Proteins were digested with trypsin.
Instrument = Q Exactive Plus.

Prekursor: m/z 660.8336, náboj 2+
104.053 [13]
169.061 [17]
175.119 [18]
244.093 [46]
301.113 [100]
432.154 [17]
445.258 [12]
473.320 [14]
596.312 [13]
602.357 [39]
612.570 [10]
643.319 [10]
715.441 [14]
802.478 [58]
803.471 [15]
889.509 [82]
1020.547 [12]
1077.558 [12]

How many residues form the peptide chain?
The peptide has 13 residues.

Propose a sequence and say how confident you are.
(ac)-SGGGMSSIEAVKR - 99%

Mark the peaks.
{"104.053": "immonium M", "169.061": "b2-H2O", "175.119": "y1", "244.093": "b3", "301.113": "b4", "432.154": "b5", "445.258": "y8²⁺", "473.320": "y4", "596.312": "y12²⁺", "602.357": "y5", "715.441": "y6", "802.478": "y7", "889.509": "y8", "1020.547": "y9"}